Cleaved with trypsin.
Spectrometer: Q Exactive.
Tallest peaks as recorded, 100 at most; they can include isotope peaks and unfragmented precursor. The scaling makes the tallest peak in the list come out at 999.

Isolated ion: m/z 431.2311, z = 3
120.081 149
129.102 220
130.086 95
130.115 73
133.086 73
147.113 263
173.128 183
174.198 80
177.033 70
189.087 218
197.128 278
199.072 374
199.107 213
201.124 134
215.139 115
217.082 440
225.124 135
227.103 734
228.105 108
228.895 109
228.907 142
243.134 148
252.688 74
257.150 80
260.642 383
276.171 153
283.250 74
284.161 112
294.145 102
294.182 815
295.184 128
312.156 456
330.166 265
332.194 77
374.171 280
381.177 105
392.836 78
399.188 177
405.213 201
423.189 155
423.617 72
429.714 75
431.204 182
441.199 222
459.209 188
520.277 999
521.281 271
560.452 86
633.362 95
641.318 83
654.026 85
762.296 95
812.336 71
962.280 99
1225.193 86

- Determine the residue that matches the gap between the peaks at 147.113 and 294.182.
  Spacing 147.069 -> phenylalanine (F), residue mass 147.068.

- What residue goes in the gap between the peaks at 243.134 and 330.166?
  Gap 87.032: serine (S), residue mass 87.032.

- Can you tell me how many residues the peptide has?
  Length: 11 residues.

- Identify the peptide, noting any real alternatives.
  ELSELSLPEFK (0.99)

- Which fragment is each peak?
  147.113 y1, 294.182 y2, 520.277 y4, 260.642 y4²⁺, 633.362 y5, 243.134 b2, 330.166 b3, 459.209 b4, 129.102 y1-H2O, 130.086 y1-NH3, 276.171 y2-H2O, 405.213 y3-H2O, 225.124 b2-H2O, 312.156 b3-H2O, 441.199 b4-H2O, 641.318 b6-H2O, 215.139 a2, 173.128 internal LS-CO, 189.087 internal SE-CO, 199.072 internal SE-H2O, 199.107 internal PE-CO, 201.124 internal LS, 217.082 internal SE, 227.103 internal PE, 374.171 internal PEF, 120.081 imm F, 228.105 internal PE isotope, 295.184 y2 isotope, 521.281 y4 isotope